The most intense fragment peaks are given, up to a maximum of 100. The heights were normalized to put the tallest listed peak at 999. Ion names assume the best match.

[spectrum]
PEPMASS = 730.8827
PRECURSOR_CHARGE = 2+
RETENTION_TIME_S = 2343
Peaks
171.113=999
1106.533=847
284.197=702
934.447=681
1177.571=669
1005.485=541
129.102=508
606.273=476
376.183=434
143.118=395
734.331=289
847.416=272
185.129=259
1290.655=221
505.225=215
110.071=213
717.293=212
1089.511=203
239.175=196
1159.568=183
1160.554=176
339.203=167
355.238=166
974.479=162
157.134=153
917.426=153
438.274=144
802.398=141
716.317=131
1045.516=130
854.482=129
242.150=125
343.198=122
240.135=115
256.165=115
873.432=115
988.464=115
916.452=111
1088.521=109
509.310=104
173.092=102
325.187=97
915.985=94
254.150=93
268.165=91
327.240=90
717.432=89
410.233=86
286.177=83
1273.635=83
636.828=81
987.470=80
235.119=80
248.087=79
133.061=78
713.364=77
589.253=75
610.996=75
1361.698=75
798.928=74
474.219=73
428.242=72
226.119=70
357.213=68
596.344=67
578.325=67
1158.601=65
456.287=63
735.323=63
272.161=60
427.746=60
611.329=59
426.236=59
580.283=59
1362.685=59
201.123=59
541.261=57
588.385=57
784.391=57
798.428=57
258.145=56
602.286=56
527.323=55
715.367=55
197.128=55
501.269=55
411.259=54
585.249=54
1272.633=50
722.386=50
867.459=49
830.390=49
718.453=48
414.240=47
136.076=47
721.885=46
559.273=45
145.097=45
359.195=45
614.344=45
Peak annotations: 133.061 y1, 143.118 a2, 145.097 internal AT-CO, 157.134 internal AL-CO, 171.113 b2, 173.092 internal AT, 185.129 internal AL, 201.123 internal SL, 240.135 internal EK-H2O, 242.150 internal LQ, 248.087 y2, 254.150 internal ASL-H2O, 256.165 internal ALA, 258.145 internal EK, 268.165 internal LAT-H2O, 272.161 internal ASL, 284.197 b3, 286.177 internal LAT, 325.187 internal LQT-H2O, 327.240 a4, 343.198 internal LQT, 355.238 b4, 357.213 internal ALAT, 359.195 internal TEK, 376.183 y3, 438.274 b5-H2O, 474.219 internal TEKD, 505.225 y4, 509.310 b6-H2O, 527.323 b6, 580.283 y11-H2O++, 596.344 b7-H2O, 606.273 y5, 636.828 y12-H2O++, 716.317 y6-H2O, 721.885 parent-H2O++, 722.386 parent-H2O++ iso1, 734.331 y6, 830.390 y7-NH3, 847.416 y7, 917.426 y8-NH3, 934.447 y8, 987.470 y9-H2O, 988.464 y9-NH3, 1005.485 y9, 1088.521 y10-H2O, 1089.511 y10-NH3, 1106.533 y10, 1159.568 y11-H2O, 1160.554 y11-NH3, 1177.571 y11, 1272.633 y12-H2O, 1273.635 y12-NH3, 1290.655 y12, 1361.698 y13
Shortlist: {"VALATASLQTEKDN": "99%"}
Formula: C61H105N17O24; Theoretical neutral mass: 1459.7518 Da; Precursor error: -0.7 ppm; Share of listed intensity explained: 72%; Cleavages seen: 13 of 13; From protein: GA-binding protein alpha chain (GABPA, Q06546); Protein's organism: Homo sapiens; Measured neutral mass: 1459.751 Da

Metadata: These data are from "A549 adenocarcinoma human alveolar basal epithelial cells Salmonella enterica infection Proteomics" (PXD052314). The study's record names Escherichia coli and Homo sapiens. The sample: strain: A549; material: cells. A protease was not used on the sample before the peptides were measured. Precursors were fragmented using HCD; instrument: Orbitrap Exploris 480.